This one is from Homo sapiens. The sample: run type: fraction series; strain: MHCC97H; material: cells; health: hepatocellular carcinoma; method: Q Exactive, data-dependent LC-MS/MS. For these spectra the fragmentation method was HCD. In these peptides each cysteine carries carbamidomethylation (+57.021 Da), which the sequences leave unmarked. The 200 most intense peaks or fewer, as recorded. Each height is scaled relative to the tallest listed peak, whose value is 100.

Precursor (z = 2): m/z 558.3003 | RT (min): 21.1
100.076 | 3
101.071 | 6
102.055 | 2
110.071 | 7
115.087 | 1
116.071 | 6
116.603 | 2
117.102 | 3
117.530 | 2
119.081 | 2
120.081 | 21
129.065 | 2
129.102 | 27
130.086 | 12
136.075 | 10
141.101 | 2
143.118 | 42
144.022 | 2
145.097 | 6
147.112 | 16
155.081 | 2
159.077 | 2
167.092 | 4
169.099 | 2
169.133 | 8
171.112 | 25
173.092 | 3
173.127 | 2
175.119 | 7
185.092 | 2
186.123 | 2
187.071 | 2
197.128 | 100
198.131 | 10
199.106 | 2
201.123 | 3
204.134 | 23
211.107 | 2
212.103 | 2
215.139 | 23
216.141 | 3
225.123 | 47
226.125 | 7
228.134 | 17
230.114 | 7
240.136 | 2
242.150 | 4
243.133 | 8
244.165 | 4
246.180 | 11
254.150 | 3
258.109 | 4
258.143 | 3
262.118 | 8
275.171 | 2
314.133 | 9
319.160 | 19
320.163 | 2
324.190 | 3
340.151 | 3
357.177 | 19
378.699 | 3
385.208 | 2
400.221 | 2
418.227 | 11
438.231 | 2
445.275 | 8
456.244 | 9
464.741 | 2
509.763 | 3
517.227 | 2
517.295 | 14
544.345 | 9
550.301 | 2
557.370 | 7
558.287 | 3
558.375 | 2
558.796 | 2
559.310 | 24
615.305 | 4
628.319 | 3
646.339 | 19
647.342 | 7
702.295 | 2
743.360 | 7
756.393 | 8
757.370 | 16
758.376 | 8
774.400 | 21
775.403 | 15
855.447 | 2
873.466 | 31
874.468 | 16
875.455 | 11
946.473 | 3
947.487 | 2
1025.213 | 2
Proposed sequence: [+42.0106]-TVVQEVVDGK
Match confidence: confident, 99%
Monoisotopic mass: 1114.5870 Da; Mass error: -0.9 ppm; Bond coverage: 8 of 9; From protein: Keratin, type I cytoskeletal 20 (KRT20, P35900); Precursor neutral mass: 1114.586 Da; Order not shown by the fragments: T1-V2
Assignments: 101.071: immonium Q; 102.055: immonium E; 116.071: a1; 129.102: y1-H2O; 130.086: y1-NH3; 147.112: y1; 186.123: y2-H2O; 204.134: y2; 215.139: a2; 216.141: a2 M+1; 225.123: b2-H2O; 226.125: b2-H2O M+1; 243.133: b2; 319.160: y3; 320.163: y3 M+1; 324.190: b3-H2O; 357.177: int VQE; 378.699: y7-H2O 2+; 400.221: y4-H2O; 418.227: y4; 456.244: int VVQE; 517.295: y5; 646.339: y6; 647.342: y6 M+1; 756.393: y7-H2O; 757.370: y7-NH3; 758.376: y7-NH3 M+1; 774.400: y7; 775.403: y7 M+1; 855.447: y8-H2O; 873.466: y8; 874.468: y8 M+1